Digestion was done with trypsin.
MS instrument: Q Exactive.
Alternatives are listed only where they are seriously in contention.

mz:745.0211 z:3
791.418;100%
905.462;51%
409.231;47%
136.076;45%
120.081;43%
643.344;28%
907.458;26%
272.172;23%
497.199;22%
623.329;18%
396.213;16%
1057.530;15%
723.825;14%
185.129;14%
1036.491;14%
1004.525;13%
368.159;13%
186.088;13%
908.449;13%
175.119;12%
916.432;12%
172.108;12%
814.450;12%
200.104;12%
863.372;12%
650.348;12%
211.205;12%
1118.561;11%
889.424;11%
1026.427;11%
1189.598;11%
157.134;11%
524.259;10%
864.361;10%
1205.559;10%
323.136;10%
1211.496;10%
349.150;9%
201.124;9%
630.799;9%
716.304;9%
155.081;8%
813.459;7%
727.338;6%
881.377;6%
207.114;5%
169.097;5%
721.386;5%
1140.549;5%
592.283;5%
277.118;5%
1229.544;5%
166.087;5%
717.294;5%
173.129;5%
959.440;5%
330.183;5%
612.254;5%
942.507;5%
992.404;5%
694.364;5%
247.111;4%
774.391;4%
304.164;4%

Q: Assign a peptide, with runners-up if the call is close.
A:
#1 QAANEYGFYANVNPAVDHPR (confidence 99%)

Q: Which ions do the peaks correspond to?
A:
imm. F 120.08
imm. Y 136.08
int PA 169.10
a2 172.11
y1 175.12
int AN 186.09
b2 200.10
y2 272.17
int YAN 349.15
b4-NH3 368.16
y7++ 396.21
y3 409.23
b5-NH3 497.20
y4 524.26
y5 623.33
y6 694.36
b7-H2O 716.30
b7-NH3 717.29
y7-NH3 774.39
y7 791.42
b8-H2O 863.37
b8-NH3 864.36
b8 881.38
y8 905.46
y16-NH3++ 916.43
y9 1004.53
b9-H2O 1026.43
y10 1118.56
y11 1189.60

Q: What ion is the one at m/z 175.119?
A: m/z 175.119 is due to y1, that is, the last residue (R), charge 1+.

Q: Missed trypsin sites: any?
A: No.